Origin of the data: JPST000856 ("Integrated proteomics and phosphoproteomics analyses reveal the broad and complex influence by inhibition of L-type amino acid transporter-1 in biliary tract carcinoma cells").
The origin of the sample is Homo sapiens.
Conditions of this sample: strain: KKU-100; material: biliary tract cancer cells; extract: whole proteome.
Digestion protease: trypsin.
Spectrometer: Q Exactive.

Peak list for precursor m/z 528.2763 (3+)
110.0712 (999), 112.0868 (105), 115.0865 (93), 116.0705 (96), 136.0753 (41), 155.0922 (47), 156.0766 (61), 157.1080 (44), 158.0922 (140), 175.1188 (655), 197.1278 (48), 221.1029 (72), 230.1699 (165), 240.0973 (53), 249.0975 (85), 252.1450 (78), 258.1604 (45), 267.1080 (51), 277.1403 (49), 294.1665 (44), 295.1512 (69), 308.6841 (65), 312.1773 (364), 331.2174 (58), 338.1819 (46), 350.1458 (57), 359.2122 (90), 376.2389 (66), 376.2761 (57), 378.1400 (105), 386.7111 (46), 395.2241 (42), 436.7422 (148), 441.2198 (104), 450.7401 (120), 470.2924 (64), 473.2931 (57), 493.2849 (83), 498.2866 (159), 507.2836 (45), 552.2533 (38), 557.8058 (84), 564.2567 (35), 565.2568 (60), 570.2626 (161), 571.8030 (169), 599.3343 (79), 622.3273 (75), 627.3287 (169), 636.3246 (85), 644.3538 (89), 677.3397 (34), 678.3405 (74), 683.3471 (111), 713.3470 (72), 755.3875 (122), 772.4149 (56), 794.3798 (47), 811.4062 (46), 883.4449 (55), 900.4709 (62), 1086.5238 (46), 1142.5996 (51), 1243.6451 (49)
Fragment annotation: 175.1188 (y1); 312.1773 (y2); 441.2198 (y3); 570.2626 (y4); 683.3471 (y5); 811.4062 (y6); 359.2122 (b1); 258.1604 (b2^2); 644.3538 (b3); 772.4149 (b4); 386.7111 (b4^2); 900.4709 (b5); 450.7401 (b5^2); 507.2836 (b6^2); 1142.5996 (b7); 571.8030 (b7^2); 636.3246 (b8^2); 157.1080 (y1-H2O); 158.0922 (y1-NH3); 294.1665 (y2-H2O); 295.1512 (y2-NH3); 552.2533 (y4-H2O); 794.3798 (y6-NH3); 498.2866 (b2-NH3); 627.3287 (b3-NH3); 755.3875 (b4-NH3); 883.4449 (b5-NH3); 331.2174 (a1); 249.0975 (EH-H2O internal); 267.1080 (EH internal); 110.0712 (imm. H); 112.0868 (imm. R-NH3); 230.1699 (cleaved tag)
Proposed peptides:
1. (tmt)-EREQQIEEHR - 99%
Modifications: a TMT 6/10/11-plex tag on the N-terminus
Chemical formula: C62[13C]4H108N21[15N]O23
Precursor mass error: +0.5 ppm
Explained intensity: 70%
Cleavages seen: 9 of 9
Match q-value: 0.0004
From protein: Drebrin (DBN1, Q16643)
Organism: Homo sapiens
Residues the ladder does not order: none